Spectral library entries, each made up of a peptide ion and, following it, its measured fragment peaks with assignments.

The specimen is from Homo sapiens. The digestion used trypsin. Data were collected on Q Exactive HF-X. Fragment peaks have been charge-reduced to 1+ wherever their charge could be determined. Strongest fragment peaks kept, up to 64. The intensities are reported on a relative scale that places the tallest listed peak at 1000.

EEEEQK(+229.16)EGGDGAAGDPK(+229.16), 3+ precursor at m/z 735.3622
101.071 | 19 = immonium Q
102.055 | 92 = a_1
173.056 | 12 = internal-GD
195.077 | 30
213.087 | 42 = internal-DP
214.313 | 13
214.322 | 17
230.078 | 24 = internal-GGD
230.171 | 212 = cleaved tag
231.098 | 70 = a_2
237.168 | 76 = y_2²⁺
240.098 | 21 = internal-EQ-H2O
241.082 | 141 = b_2-H2O
244.094 | 38 = internal-EGG
258.109 | 17 = internal-EQ
259.093 | 99 = b_2
285.109 | 14
287.099 | 11 = internal-GGDG
301.115 | 11 = internal-GDGA
313.244 | 33
316.203 | 18
330.271 | 34
342.130 | 12
351.131 | 11
352.114 | 21
369.141 | 19
370.125 | 48 = b_3-H2O
376.277 | 90 = y_1
386.261 | 13
388.135 | 12 = b_3
398.132 | 14
472.327 | 17
473.330 | 1000 = y_2
486.325 | 22 = internal-QK(+229.16)
487.308 | 27 = internal-K(+229.16)E
499.167 | 11 = b_4-H2O
588.357 | 19 = y_3
615.368 | 22 = internal-EQK(+229.16)
645.379 | 75 = y_4
716.377 | 17
716.416 | 58 = y_5
726.401 | 14
744.411 | 19 = internal-EEQK(+229.16)
773.402 | 11
844.435 | 13
873.456 | 19
973.488 | 18
984.487 | 25 = b_6-H2O
1002.497 | 20 = b_6
1073.544 | 12 = y_10
1087.524 | 16
1102.525 | 14
1113.527 | 14 = b_7-H2O
1559.847 | 12 = y_12
ID confidence: 99%

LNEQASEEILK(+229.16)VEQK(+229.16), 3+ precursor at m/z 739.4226
101.071 | 130 = immonium Q
102.055 | 135 = immonium E
110.072 | 200
120.081 | 79
136.076 | 63
141.103 | 64
173.150 | 62
175.119 | 82
183.113 | 246
199.072 | 70 = internal-SE-H2O
200.104 | 76 = internal-QA
200.140 | 106 = a_2
211.108 | 231 = b_2-NH3
216.099 | 75 = internal-NE-CO
217.083 | 89 = internal-SE
226.083 | 101 = internal-NE-H2O
228.135 | 542 = b_2
230.171 | 1000 = cleaved tag
240.099 | 215 = internal-EQ-H2O
241.083 | 59 = internal-EE-H2O
244.094 | 207 = internal-NE
258.109 | 122 = internal-EQ
259.094 | 52 = internal-EE
297.157 | 48
311.136 | 90
312.156 | 55
313.245 | 66
339.167 | 60 = b_3-H2O
340.151 | 140 = b_3-NH3
346.126 | 115 = internal-SEE
357.178 | 259 = b_3
372.153 | 131 = internal-NEQ
374.205 | 69
376.277 | 332 = y_1
381.139 | 66
386.261 | 67
417.163 | 51 = internal-ASEE
443.190 | 47 = internal-NEQA
471.351 | 62 = internal-LK(+229.16)
487.309 | 59 = y_2-NH3
504.336 | 302 = y_2
584.435 | 48 = internal-ILK(+229.16)
633.379 | 344 = y_3
732.448 | 342 = y_4
929.554 | 63
1000.588 | 61
1047.672 | 60
1089.707 | 485 = y_5
1202.791 | 495 = y_6
1315.876 | 338 = y_7
1444.919 | 298 = y_8
1503.869 | 118
1506.875 | 50
1555.952 | 58 = y_9-H2O
1573.963 | 207 = y_9
1574.905 | 88
1590.907 | 107
1642.981 | 54 = y_10-H2O
1660.994 | 595 = y_10
1714.021 | 55 = y_11-H2O
1732.032 | 472 = y_11
1843.066 | 132 = y_12-NH3
1860.093 | 121 = y_12
1989.137 | 69 = y_13
ID confidence: 99%